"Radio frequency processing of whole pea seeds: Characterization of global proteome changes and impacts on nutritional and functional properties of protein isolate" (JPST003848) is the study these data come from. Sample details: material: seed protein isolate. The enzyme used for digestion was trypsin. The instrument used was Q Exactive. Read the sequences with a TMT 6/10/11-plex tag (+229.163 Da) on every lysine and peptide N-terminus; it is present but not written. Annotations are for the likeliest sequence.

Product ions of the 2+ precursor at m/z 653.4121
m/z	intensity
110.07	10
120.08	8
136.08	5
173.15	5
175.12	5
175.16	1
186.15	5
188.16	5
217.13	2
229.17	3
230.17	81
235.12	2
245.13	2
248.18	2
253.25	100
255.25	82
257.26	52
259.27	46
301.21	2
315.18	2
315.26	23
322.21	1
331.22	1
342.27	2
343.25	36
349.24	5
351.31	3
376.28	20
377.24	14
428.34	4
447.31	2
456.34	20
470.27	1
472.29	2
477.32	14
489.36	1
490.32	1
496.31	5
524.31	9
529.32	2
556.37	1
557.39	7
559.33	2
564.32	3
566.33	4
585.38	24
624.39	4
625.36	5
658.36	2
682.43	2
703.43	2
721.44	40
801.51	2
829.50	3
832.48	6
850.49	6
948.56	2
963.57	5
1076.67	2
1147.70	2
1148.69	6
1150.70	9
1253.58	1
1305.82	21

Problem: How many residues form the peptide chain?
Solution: A total of 7 residues.

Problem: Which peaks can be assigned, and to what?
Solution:
- 376.28: y1 +K
- 477.32: y2 +T
- 624.39: y3 +F
- 721.44: y4 +P
- 850.49: y5 +E
- 963.57: y6 +L
- 343.25: b1 +L
- 456.34: b2 +L
- 585.38: b3 +E
- 682.43: b4 +P
- 829.50: b5 +F
- 703.43: y4-H2O
- 832.48: y5-H2O
- 315.26: a1
- 428.34: a2
- 557.39: a3
- 801.51: a5
- 1305.82: p
- 120.08: imm(F)
- 230.17: intact tag

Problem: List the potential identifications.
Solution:
  LLEPFTK [0.99]

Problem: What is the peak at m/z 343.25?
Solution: The m/z 343.25 peak is b1, meaning the first residue (L), charge 1+.

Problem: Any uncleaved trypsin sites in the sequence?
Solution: Zero.